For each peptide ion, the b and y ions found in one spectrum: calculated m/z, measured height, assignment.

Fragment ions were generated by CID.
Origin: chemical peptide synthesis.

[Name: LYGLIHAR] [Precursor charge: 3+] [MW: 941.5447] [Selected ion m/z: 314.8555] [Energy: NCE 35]
246.156[1%] = y2
248.653[28%] = y4^2
277.155[13%] = b2
305.195[2%] = y5^2
334.176[100%] = b3
383.215[4%] = y3
415.238[80%] = y7^2
496.299[2%] = y4
//

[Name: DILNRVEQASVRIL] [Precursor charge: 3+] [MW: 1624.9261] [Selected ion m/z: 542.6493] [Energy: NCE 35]
201.147[15%] = y3^2
229.118[12%] = b2
245.186[1%] = y2
342.202[5%] = b3
356.211[1%] = b6^2
393.745[6%] = y7^2
401.287[7%] = y3
420.732[8%] = b7^2
458.267[3%] = y8^2
484.762[19%] = b8^2
500.355[17%] = y4
507.801[3%] = y9^2
520.280[27%] = b9^2
563.796[13%] = b10^2
585.851[3%] = y10^2
587.388[26%] = y5
612.346[3%] = b5
613.330[3%] = b11^2
642.873[13%] = y11^2
658.425[13%] = y6
691.381[13%] = b12^2
699.415[100%] = y12^2
711.415[5%] = b6
747.923[15%] = b13^2
786.483[6%] = y7
840.457[6%] = b7
915.526[1%] = y8
968.516[1%] = b8
//